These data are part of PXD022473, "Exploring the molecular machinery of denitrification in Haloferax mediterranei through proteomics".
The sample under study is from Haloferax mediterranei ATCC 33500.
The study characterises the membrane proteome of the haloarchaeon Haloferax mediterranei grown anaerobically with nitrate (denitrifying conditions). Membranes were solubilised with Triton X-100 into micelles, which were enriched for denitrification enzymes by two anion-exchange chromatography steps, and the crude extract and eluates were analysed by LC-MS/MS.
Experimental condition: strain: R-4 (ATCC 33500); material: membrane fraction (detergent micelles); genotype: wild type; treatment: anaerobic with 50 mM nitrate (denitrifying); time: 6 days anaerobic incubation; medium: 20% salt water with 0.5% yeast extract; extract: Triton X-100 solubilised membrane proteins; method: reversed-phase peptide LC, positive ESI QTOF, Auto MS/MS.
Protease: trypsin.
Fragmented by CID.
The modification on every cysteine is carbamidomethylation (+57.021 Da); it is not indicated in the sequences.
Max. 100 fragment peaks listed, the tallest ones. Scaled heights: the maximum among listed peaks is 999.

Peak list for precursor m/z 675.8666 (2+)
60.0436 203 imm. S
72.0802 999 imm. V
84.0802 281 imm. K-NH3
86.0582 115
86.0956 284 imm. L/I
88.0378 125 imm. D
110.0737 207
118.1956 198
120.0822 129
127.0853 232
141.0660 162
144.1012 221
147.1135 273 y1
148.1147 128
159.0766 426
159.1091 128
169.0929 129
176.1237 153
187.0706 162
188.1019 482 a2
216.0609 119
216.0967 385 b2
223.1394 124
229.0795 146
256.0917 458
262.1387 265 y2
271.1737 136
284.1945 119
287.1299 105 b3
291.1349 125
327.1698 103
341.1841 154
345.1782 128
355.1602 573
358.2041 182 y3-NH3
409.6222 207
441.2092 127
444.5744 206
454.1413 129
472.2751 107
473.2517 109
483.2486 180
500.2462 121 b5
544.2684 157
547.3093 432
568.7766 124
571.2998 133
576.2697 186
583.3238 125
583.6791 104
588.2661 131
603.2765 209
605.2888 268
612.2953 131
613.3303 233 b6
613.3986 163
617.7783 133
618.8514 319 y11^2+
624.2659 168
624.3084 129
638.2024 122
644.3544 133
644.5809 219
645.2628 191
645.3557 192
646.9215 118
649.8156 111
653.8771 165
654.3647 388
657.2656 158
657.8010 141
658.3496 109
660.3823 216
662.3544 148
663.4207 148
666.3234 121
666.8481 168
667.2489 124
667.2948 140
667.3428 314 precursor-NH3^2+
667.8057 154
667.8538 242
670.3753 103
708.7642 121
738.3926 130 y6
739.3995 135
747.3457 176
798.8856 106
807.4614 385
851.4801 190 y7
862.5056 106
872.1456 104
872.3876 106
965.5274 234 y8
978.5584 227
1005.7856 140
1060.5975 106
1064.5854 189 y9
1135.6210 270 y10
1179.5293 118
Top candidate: NTAVNLSYILDK
Probability correct: 99%
Modifications: none | Molecular formula: C60H99N15O20 | Theoretical neutral mass: 1349.7191 Da | Precursor error: -0.3 ppm | Matched intensity: 29% | Bond coverage: 8 of 11 | Species: Haloferax mediterranei